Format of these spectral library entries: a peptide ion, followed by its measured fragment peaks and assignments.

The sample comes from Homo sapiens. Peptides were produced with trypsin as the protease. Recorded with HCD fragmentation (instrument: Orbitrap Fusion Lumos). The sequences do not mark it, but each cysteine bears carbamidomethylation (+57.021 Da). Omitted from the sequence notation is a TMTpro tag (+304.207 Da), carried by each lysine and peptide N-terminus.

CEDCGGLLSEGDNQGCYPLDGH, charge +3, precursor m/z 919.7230
110.071 : 6 <imm(H)>
136.076 : 7 <imm(Y)>
156.077 : 21 <y1>
178.405 : 50
178.412 : 48
213.098 : 31 <y2>
230.170 : 7
305.214 : 7 <tag ion>
326.171 : 8 <int PLD>
328.125 : 32 <y3>
376.288 : 6
383.193 : 9 <int PLDG>
398.130 : 7
418.183 : 12
441.209 : 6 <y4>
451.320 : 16
465.246 : 11 <b1>
492.198 : 12
520.251 : 14 <y5-H2O>
538.262 : 100 <y5>
594.288 : 10 <b2>
646.408 : 10
697.297 : 7
701.325 : 19 <y6>
709.315 : 24 <b3>
869.345 : 7 <b4>
926.365 : 10 <b5>
941.364 : 8
950.509 : 6
983.387 : 93 <b6>
1068.476 : 15 <a7>
1096.470 : 65 <b7>
1209.554 : 23 <b8>
1297.596 : 6
1332.523 : 6 <y12>
1333.526 : 10
1383.612 : 17
1425.630 : 7 <b10>
1549.598 : 10
1822.379 : 6
Chance of being right: 0.99

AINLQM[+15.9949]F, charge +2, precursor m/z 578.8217
120.081 : 10 <imm(F)>
166.086 : 7 <y1>
167.081 : 3
178.406 : 37
178.413 : 8
195.076 : 7
221.092 : 5
228.134 : 4 <int IN>
230.170 : 4
237.123 : 4
242.150 : 4 <int LQ>
249.123 : 30 <y2-CH4SO>
259.075 : 11
267.116 : 8
295.111 : 3 <y2-H2O>
302.192 : 4
305.214 : 5 <tag ion>
313.121 : 24 <y2>
329.677 : 3
348.256 : 5 <a1>
358.735 : 5
360.155 : 3
376.251 : 29 <b1>
423.169 : 6 <y3-H2O>
451.320 : 5
461.340 : 3 <a2>
464.283 : 8
489.336 : 29 <b2>
546.822 : 4 <precursor-CH4SO++>
575.383 : 4 <a3>
603.378 : 100 <b3>
622.356 : 4
676.358 : 8
688.467 : 12 <a4>
694.369 : 14
716.462 : 39 <b4>
733.489 : 8
807.452 : 13
816.525 : 4 <a5>
844.520 : 15 <b5>
Chance of being right: 0.99